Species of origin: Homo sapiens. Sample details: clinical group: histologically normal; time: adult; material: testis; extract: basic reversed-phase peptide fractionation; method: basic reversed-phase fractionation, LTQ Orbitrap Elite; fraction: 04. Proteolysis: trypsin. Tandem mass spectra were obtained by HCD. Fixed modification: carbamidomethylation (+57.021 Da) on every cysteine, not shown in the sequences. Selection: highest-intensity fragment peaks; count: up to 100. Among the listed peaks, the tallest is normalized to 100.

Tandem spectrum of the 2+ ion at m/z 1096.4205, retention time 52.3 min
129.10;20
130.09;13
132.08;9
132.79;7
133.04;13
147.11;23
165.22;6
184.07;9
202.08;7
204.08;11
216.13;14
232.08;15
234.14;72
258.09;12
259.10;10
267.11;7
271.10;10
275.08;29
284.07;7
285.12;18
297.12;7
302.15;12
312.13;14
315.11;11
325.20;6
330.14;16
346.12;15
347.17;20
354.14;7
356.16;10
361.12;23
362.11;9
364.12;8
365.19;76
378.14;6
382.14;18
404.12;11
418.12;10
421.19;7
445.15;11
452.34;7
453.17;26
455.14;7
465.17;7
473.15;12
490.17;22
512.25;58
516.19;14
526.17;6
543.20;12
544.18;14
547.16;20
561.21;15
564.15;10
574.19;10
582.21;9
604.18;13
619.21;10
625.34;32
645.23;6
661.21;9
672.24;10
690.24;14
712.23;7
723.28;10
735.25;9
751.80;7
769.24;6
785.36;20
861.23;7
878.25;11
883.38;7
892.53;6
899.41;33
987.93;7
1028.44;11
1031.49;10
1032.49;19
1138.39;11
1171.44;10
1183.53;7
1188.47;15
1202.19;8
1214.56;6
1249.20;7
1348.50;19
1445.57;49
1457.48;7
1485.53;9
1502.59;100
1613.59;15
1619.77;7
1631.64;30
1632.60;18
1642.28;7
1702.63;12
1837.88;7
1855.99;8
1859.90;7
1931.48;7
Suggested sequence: AGSNCAEGPCCENCLFMSK, 99%
Modified residues: only the fixed ones
Elemental formula: C85H134N26O32S5
Calculated monoisotopic mass: 2190.8261 Da
Precursor error: +0.2 ppm
Share of listed intensity explained: 63%
Bonds covered: 13 of 18
Source protein: Disintegrin and metalloproteinase domain-containing protein 2 (ADAM2, Q99965)
Protein positions: 423-441
Observed mass: 2190.826 Da
Assignments:
147.11: y1
234.14: y2
365.19: y3
512.25: y4
625.34: y5
785.36: y6
899.41: y7
1188.47: y9
1445.57: y11
723.28: y11^2+
1502.59: y12
751.80: y12^2+
1631.64: y13
330.14: b4
490.17: b5
561.21: b6
690.24: b7
129.10: y1-18
130.09: y1-17
216.13: y2-18
312.13: b4-18
473.15: b5-17
543.20: b6-18
544.18: b6-17
672.24: b7-18
302.15: a4
184.07: internal SN-18
202.08: internal SN
204.08: internal CA-28
232.08: internal CA
258.09: internal PC
259.10: internal GSN
275.08: internal NC
315.11: internal GPC
346.12: internal NCA
361.12: internal CAE
362.11: internal SNC
404.12: internal CEN
418.12: internal PCC
421.19: internal CLF
547.16: internal PCCE
564.15: internal CCEN
661.21: internal PCCEN
133.04: immonium C(cam)